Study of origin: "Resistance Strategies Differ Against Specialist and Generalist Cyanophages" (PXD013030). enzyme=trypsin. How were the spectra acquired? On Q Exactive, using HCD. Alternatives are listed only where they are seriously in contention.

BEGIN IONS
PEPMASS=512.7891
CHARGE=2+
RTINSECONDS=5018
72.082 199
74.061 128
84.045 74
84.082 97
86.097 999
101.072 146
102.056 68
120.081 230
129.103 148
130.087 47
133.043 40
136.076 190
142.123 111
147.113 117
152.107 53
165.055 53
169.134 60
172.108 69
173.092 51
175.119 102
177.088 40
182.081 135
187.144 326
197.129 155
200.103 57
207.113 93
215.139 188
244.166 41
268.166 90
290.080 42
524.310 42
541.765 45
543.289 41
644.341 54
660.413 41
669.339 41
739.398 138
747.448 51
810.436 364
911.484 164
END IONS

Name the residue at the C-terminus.
Lysine (K)

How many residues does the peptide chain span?
A total of 9 residues.

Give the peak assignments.
y1 +K (147.113), y4 +TYL (524.310), y6 +SQ (739.398), y7 +A (810.436), y8 +T (911.484), b2 +LT (215.139), y1-H2O (129.103), y1-NH3 (130.087), b2-H2O (197.129), b3-H2O (268.166), a2 (187.144), TA internal (173.092), Imm-T (74.061), Imm-Q-NH3 (84.045), Imm-K-NH3 (84.082), Imm-L/I (86.097), Imm-Q (101.072), Imm-Y (136.076)

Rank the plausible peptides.
LTASQTYLK
Chance of being right: 99%

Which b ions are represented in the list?
b2.

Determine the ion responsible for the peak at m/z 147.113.
Peak at m/z 147.113, assigned y1: the last residue (K), charge 1+.

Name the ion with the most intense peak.
The signal at m/z 86.097 is annotated Imm-L/I: the immonium ion of leucine or isoleucine.

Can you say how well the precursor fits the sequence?
Error +3.5 ppm vs. calculated m/z 512.7873.